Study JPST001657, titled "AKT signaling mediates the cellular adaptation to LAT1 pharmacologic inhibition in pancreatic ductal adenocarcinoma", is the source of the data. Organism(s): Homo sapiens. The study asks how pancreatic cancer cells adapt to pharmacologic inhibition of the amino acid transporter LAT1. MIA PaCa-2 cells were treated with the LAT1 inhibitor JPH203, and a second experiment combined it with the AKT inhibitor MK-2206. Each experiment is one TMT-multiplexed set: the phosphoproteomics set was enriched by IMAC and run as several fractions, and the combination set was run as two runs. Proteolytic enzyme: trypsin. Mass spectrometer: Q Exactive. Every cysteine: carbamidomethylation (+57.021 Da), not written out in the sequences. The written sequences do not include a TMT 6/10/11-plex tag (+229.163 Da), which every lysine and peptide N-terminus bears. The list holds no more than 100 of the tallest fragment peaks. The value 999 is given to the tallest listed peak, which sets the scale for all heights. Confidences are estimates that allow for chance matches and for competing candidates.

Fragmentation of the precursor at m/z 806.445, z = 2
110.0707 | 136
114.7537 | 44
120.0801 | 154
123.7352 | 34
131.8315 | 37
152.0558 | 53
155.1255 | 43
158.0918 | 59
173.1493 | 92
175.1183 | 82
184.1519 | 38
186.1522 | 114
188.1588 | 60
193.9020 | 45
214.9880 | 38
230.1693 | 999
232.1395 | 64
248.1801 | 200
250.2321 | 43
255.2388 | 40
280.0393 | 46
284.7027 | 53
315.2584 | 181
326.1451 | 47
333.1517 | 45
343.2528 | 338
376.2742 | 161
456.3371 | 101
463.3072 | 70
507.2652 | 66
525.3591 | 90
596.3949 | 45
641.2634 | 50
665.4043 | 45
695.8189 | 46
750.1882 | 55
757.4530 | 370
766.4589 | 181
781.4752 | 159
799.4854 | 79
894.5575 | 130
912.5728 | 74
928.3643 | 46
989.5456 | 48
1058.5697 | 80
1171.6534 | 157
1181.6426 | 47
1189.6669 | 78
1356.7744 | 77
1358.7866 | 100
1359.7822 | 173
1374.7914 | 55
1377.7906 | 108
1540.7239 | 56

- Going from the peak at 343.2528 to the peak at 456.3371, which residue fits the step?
  Between the peaks lies a gap of 113.0843, matching leucine or isoleucine (L/I), for which the residue mass is 113.0841.

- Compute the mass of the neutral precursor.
  That works out to 1610.875 Da: (m/z − 1.00728) × 2.

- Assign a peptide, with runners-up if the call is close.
  LLS[Phospho]AGQLLFQGR
Probability: 0.99

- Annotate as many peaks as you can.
  m/z 120.0801: imm(F)
m/z 158.0918: y1-NH3
m/z 175.1183: y1
m/z 230.1693: tag ion
m/z 232.1395: y2
m/z 315.2584: a1
m/z 333.1517: internal FQG
m/z 343.2528: b1
m/z 456.3371: b2
m/z 507.2652: y4
m/z 525.3591: b3-H3PO4
m/z 596.3949: b4-H3PO4
m/z 757.4530: parent-H3PO4++
m/z 781.4752: b6-H3PO4
m/z 894.5575: b7-H3PO4
m/z 989.5456: y9
m/z 1058.5697: y10-H3PO4
m/z 1171.6534: y11-H3PO4

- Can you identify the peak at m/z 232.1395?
  The signal at m/z 232.1395 is annotated y2: the last 2 residues (GR), charge 1+.

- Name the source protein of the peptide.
  Mpv17-like protein 2 (MPV17L2, Q567V2), residues 12 to 23.

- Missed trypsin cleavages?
  It has none.

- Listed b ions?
  b1 and b2.